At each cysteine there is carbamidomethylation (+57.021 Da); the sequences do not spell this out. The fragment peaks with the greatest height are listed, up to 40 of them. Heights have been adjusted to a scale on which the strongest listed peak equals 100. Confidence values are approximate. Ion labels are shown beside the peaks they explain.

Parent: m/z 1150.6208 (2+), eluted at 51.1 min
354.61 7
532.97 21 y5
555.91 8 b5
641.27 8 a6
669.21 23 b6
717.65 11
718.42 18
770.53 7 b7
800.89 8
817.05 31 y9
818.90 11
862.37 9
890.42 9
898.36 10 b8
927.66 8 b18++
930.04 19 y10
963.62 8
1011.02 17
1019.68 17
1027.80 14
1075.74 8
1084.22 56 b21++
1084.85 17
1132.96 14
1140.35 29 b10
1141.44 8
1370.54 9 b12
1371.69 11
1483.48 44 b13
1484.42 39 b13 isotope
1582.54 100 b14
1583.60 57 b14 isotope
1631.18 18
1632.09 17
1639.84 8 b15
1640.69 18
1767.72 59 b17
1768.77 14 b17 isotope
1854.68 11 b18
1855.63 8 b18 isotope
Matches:
1. VRQTAITQEITEIVGGASALEN - almost certain
Modified residues: none | Chemical formula: C97H166N28O36 | Precursor error: +10.9 ppm | Intensity explained: 71% | Protein: ATP synthase gamma chain (atpG, A0A2T5IN58) | Location: 285-306 | Precursor neutral mass: 2299.227 Da

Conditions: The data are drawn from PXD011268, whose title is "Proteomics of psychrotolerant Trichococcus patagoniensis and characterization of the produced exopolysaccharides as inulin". Sample: Trichococcus patagoniensis. Sample details: strain: DSM 18806T; material: cells; treatment: growth at 0 °C; extract: French press lysate, in-gel tryptic digest; fraction: gel slice c. The peptides come from proteins digested with trypsin. Peptides were fragmented with CID and the spectra were recorded on LTQ Orbitrap. Fragment masses are of low resolution, good to about 0.5 m/z.